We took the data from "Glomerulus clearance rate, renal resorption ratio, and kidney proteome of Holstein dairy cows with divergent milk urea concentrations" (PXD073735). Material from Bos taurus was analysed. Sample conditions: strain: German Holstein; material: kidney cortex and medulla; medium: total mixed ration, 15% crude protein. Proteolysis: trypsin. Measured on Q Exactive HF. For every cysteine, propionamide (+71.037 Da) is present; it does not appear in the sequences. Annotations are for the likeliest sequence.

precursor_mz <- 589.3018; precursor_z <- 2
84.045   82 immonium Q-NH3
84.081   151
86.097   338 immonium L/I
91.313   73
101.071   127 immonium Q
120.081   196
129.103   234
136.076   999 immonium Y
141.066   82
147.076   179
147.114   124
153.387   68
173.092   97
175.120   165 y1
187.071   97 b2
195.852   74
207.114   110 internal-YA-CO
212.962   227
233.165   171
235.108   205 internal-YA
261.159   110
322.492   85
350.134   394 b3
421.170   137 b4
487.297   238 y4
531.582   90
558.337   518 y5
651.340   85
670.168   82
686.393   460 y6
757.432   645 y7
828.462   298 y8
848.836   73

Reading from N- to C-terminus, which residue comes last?
It is arginine (R).

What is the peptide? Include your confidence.
#1 ADYAAQAAQLR (prob. 99%)

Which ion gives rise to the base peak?
mz=136.076; ion=immonium Y; description=the immonium ion of tyrosine